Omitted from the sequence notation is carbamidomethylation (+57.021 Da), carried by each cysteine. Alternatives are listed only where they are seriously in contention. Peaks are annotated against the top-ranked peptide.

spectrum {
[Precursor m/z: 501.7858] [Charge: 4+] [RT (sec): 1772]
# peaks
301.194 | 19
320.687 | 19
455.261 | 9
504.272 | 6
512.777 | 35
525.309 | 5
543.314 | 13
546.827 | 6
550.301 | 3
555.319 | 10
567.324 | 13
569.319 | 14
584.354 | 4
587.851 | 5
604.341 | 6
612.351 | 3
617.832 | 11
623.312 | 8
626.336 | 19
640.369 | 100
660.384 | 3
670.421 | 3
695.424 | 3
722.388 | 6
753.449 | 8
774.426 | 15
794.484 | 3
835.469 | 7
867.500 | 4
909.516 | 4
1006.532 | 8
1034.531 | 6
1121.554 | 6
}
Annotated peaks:
- y5, 543.314
- y6 +P, 640.369
- y6^2, 320.687
- y7 +L, 753.449
- y8 +N, 867.500
- b6, 567.324
- b7 +K, 695.424
- b8 +V, 794.484
- b9 +D, 909.516
- b9^2, 455.261
- b10^2 +D, 512.777
- b11^2 +L, 569.319
- b12^2 +N, 626.336
- y5-18, 525.309
- b6-17, 550.301
- b10-18, 1006.532
- b12-17^2, 617.832
- b14-18^2, 722.388
Candidate: KGGPNLKVDDLNLPEIGPK
Match probability: 0.99
Next best: none found
Elemental formula: C89H150N24O28 | Calculated mass: 2003.1051 Da | Backbone bonds with an ion: 9 of 18 | Precursor neutral mass: 2003.114 Da | Stretches of unproven order: K1-L6, E15-K19

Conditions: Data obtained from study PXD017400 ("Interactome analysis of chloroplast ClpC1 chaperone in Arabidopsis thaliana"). The sample was obtained from Arabidopsis thaliana. Sample conditions: material: rosette leaf, StrepTactin affinity eluate. Digestion enzyme: trypsin. Mass spectrometer used: Q Exactive.